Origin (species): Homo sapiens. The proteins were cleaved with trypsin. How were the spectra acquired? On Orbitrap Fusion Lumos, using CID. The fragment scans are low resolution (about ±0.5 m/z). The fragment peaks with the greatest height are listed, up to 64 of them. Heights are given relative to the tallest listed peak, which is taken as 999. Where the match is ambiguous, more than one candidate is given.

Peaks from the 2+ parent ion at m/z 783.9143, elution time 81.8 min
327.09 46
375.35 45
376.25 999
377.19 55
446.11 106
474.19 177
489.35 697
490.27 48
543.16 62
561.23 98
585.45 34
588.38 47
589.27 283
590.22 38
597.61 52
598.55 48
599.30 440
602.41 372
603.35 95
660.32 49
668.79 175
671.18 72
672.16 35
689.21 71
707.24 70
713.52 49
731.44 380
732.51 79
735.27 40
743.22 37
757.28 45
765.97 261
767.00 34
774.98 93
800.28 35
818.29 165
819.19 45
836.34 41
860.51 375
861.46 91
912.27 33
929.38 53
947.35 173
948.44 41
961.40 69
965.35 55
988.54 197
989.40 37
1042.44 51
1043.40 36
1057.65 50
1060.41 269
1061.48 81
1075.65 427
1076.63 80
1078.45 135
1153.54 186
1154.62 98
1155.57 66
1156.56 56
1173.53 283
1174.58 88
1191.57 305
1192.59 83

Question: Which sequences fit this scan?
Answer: {"ETGGFSQEELLK[TMT6plex]": 0.99}

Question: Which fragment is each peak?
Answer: y1 376.25 | y2 489.35 | y7 1075.65 | y4 731.44 | y5 860.51 | y3 602.41 | b11 1191.57 | b11-H2O 1173.53 | b10-H2O 1060.41 | y6 988.54 | b5-H2O 474.19 | y10²⁺ 668.79 | b9-H2O 947.35 | b8-H2O 818.29 | b10 1078.45 | b6-H2O 561.23 | y3 isotope 603.35 | p-H2O²⁺ 774.98 | y5 isotope 861.46 | b11-H2O isotope 1174.58 | b11 isotope 1192.59 | b10-H2O isotope 1061.48 | y7 isotope 1076.63 | y4 isotope 732.51 | b7-H2O 689.21 | b7 707.24 | b9 965.35 | y1 isotope 377.19 | y7-H2O 1057.65 | y4-H2O 713.52 | y2 isotope 490.27 | b4-H2O 327.09 | b8-H2O isotope 819.19 | b8 836.34 | y6 isotope 989.40 | y3-NH3 585.45